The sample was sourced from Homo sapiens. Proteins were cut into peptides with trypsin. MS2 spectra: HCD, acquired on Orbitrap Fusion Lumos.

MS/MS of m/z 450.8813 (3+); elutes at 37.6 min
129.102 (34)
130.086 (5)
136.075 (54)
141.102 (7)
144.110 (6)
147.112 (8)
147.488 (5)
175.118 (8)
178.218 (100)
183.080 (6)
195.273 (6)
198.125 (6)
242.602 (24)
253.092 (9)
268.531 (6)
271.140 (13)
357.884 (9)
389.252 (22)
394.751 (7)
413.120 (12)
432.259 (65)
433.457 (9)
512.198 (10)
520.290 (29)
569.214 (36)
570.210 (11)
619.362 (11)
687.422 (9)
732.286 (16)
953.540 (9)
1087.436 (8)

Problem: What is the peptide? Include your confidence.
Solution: HDC(+57.02)VGYVMK(+114.04)K (99%)

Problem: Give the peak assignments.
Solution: 136.08 is imm. Y, 569.21 is b5, 129.10 is y1-H2O, 520.29 is y3, 389.25 is y2, 732.29 is b6, 413.12 is b3, 619.36 is y4, 512.20 is b4, 253.09 is b2, 147.11 is y1, 130.09 is y1-NH3

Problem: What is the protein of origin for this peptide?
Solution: Ubiquitin carboxyl-terminal hydrolase 11 (USP11, P51784), residues 767 to 776.

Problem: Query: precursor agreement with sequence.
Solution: Calculated m/z 450.8813 implies an error of 0.0 ppm.

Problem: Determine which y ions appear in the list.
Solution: y1, y2, y3 and y4.

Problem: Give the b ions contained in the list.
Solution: b2, b3, b4, b5 and b6.